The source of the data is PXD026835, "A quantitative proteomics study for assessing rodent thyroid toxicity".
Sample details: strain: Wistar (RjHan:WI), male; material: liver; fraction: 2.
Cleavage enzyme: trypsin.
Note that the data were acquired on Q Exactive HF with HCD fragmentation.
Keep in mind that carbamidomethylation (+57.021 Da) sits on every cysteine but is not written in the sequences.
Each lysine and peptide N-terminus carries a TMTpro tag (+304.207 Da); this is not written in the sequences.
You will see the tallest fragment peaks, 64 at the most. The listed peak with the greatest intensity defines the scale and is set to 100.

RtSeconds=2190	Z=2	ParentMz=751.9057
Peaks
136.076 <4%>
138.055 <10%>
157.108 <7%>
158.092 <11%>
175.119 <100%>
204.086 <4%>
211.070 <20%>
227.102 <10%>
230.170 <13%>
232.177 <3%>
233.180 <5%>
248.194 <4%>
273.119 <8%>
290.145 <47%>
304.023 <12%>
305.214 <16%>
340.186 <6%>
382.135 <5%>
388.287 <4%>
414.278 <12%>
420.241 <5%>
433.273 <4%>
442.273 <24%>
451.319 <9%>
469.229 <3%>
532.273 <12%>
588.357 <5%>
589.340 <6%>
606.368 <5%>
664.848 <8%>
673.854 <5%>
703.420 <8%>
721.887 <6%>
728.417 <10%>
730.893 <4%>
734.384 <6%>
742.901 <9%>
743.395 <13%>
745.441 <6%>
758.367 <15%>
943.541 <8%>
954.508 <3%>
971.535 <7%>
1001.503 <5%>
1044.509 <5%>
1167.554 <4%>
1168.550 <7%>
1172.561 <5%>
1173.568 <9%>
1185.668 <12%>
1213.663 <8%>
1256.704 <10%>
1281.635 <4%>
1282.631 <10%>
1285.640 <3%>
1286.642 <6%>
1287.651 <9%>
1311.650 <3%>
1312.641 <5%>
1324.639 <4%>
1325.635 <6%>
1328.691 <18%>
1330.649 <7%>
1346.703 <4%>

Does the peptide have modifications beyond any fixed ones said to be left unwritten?
No reportable modification.

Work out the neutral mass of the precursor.
(m/z − 1.00728) × 2 = 1501.797 Da.

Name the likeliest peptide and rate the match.
HFRPELEDR
Match probability: 0.99
Other candidates: none in contention

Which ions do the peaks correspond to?
y1 175.119
y2 290.145
b1 442.273
b8 1328.691
tag ion 305.214
y6 758.367
precursor-17^2 743.395
a1 414.278
a7 1185.668
y4 532.273
y1-17 158.092
PE internal 227.102
b3-17 728.417
precursor-18^2 742.901
y2-17 273.119
b8^2 664.848
a5 943.541
b7 1213.663
y1-18 157.108
b5 971.535
b3 745.441
b2 589.340
PEL internal 340.186
y8-17 1044.509
PELE internal 469.229
b5-17 954.508

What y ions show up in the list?
y1, y2, y4 and y6.

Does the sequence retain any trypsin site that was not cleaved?
No, none.

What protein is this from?
NADH dehydrogenase [ubiquinone] flavoprotein 1, mitochondrial (Ndufv1, A0A8I6ALF5), residues 441 to 449.